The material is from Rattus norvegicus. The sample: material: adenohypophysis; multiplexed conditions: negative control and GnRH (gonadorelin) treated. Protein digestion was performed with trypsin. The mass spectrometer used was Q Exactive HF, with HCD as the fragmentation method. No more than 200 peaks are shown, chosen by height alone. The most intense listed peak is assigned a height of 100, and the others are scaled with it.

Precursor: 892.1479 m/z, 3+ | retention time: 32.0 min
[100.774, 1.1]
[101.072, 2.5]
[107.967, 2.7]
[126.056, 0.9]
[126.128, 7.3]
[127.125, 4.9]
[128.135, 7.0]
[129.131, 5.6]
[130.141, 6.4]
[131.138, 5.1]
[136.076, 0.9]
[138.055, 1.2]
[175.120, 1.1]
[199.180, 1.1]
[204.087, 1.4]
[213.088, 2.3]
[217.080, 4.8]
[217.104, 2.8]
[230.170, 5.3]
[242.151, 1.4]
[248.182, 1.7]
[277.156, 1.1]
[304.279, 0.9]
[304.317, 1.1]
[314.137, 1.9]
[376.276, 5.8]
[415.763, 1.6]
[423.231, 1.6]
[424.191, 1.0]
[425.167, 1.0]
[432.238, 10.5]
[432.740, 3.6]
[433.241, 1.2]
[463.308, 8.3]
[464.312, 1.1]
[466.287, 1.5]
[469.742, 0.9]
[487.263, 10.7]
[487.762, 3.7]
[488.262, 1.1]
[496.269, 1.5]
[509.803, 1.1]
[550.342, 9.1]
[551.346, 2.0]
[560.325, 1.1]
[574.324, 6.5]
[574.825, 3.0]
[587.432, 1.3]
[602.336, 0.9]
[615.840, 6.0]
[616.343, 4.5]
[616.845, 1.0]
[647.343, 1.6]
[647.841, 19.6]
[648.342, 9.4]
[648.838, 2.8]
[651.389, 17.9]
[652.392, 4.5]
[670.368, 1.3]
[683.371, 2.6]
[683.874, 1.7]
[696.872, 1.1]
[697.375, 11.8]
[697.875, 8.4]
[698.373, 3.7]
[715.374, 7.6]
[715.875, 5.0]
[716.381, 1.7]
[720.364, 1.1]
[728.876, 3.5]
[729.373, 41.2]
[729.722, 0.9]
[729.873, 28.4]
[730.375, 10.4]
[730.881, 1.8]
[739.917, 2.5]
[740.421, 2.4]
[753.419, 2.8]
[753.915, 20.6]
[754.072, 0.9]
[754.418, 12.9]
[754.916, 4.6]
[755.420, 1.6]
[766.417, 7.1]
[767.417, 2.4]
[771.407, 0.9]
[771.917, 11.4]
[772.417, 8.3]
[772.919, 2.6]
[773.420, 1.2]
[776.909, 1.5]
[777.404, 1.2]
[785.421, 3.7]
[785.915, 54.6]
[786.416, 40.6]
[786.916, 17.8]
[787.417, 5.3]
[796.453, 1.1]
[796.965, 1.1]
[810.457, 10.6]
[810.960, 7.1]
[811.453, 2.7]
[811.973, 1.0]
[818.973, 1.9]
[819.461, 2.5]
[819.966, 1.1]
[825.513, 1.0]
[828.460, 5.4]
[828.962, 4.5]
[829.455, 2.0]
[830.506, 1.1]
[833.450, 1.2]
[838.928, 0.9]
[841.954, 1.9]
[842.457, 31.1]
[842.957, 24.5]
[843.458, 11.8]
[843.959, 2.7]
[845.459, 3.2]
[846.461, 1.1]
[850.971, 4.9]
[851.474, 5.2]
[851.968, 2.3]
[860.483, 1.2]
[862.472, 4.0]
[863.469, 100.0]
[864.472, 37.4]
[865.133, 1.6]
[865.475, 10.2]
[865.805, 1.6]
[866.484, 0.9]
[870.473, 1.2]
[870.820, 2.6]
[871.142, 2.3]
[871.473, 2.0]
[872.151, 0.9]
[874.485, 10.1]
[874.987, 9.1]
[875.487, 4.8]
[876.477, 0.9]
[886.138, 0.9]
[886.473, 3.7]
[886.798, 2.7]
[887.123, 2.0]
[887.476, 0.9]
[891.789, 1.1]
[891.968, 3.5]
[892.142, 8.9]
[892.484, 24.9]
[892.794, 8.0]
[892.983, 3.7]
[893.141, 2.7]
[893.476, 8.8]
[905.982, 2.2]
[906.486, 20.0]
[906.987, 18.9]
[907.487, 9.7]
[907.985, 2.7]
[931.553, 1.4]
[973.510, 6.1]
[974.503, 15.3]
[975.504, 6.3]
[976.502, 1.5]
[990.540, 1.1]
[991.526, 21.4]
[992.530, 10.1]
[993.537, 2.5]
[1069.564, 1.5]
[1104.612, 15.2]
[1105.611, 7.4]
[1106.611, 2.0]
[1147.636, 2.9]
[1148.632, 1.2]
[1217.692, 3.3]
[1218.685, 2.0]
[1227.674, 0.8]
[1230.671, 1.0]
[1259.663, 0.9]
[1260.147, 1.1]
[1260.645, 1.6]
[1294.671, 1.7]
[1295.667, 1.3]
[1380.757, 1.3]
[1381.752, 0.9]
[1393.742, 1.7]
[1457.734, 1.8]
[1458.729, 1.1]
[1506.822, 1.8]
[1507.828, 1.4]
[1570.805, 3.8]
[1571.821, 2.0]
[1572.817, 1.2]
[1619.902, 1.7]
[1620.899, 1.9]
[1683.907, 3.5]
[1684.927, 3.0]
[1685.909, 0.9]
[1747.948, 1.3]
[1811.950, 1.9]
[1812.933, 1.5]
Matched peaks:
ion	m/z
y1	376.276
y2	463.308
y3	550.342
y4	651.389
y5	766.417
y6	863.469
y6^2	432.238
y7	991.526
y7^2	496.269
y8	1104.612
y9	1217.692
y10	1380.757
b1	587.432
b4	830.506
b4^2	415.763
b5	931.553
b5^2	466.287
b6^2	509.803
b7	1147.636
b7^2	574.324
b8	1294.671
b8^2	647.841
b9	1457.734
b9^2	729.373
b10	1570.805
b10^2	785.915
b11	1683.907
b11^2	842.457
b12	1811.950
b12^2	906.486
y6-18	845.459
y6-18^2	423.231
y7-18	973.510
y7-17	974.503
y7-18^2	487.263
b8-64	1230.671
b9-64	1393.742
b9-18^2	720.364
b10-64	1506.822
b10-18^2	776.909
b11-64	1619.902
b11-18^2	833.450
precursor-64^3	870.820
precursor-18^3	886.138
precursor-17^3	886.473
precursor^3	892.142
internal PD	213.088
internal IQ	242.151
internal YL	277.156
internal PDT	314.137
internal M[+15.9949]YL	424.191
Imm-Q	101.072
Imm-Y	136.076
intact tag	230.170
reporter	126.128
reporter	127.125
reporter	128.135
reporter	129.131
reporter	130.141
reporter	131.138
y6^2 isotope	432.740
y6^2 2nd isotope	433.241
y2 isotope	464.312
y7-18^2 isotope	487.762
y7-18^2 2nd isotope	488.262
y3 isotope	551.346
b7^2 isotope	574.825
b8^2 isotope	648.342
b8^2 2nd isotope	648.838
y4 isotope	652.392
b9^2 isotope	729.873
b9^2 2nd isotope	730.375
b9^2 3rd isotope	730.881
y5 isotope	767.417
b10-18^2 isotope	777.404
b10^2 isotope	786.416
b10^2 2nd isotope	786.916
b10^2 3rd isotope	787.417
b11^2 isotope	842.957
b11^2 2nd isotope	843.458
b11^2 3rd isotope	843.959
y6-18 isotope	846.461
y6 isotope	864.472
y6 2nd isotope	865.475
y6 3rd isotope	866.484
precursor^3 isotope	892.484
b12^2 isotope	906.987
b12^2 2nd isotope	907.487
b12^2 3rd isotope	907.985
y7-17 isotope	975.504
y7-17 2nd isotope	976.502
y7 isotope	992.530
y7 2nd isotope	993.537
y8 isotope	1105.611
y8 2nd isotope	1106.611
b7 isotope	1148.632
y9 isotope	1218.685
b8 isotope	1295.667
y10 isotope	1381.752
b9 isotope	1458.729
b10-64 isotope	1507.828
b10 isotope	1571.821
b10 2nd isotope	1572.817
b11-64 isotope	1620.899
Sequence: [+229.1629]-K[+229.1629]GGETSEM[+15.9949]YLIQPDTSSK[+229.1629]
Conf.: 99%
Modifications: a TMT 6/10/11-plex tag on the N-terminus, a TMT 6/10/11-plex tag on K1, oxidation on M8 and a TMT 6/10/11-plex tag on K18
Chemical formula: C107[13C]12H195N24[15N]3O39S
Error: +2.9 ppm
Bonds covered: 15 of 17
From protein: Fibrinogen beta chain (Fgb, P14480)
Species: Rattus norvegicus
Residues whose order the peaks leave open: G2-E4